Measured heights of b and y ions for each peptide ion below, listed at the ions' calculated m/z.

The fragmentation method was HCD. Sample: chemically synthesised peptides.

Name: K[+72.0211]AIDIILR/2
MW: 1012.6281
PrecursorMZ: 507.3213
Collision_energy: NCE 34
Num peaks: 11
175.119 23 y1
272.160 35 b2
288.203 17 y2
385.245 16 b3
401.287 14 y3
500.271 7 b4
514.371 40 y4
613.356 2 b5
629.398 57 y5
742.482 100 y6
813.519 68 y7

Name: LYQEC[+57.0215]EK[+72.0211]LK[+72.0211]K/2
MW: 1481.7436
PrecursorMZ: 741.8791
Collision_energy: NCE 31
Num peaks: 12
147.113 85 y1
277.155 68 b2
347.229 100 y2
395.239 1 y5++
405.213 56 b3
460.313 46 y3
534.256 11 b4
539.776 4 y7++
603.805 4 y8++
660.429 47 y4
668.826 6 b9++
789.472 37 y5

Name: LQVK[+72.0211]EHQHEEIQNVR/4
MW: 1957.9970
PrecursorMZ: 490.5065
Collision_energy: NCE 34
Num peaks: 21
175.119 100 y1
242.150 83 b2
274.187 20 y2
315.190 4 y5++
341.218 11 b3
388.230 49 y3
512.762 19 y8++
516.289 75 y4
540.269 12 y12+++
573.292 27 y13+++
576.791 5 y9++
629.373 44 y5
645.321 25 y10++
665.823 16 b10++
709.842 24 y11++
722.365 5 b11++
758.416 40 y6
809.900 38 y12++
887.458 35 y7
1024.517 30 y8
1152.576 11 y9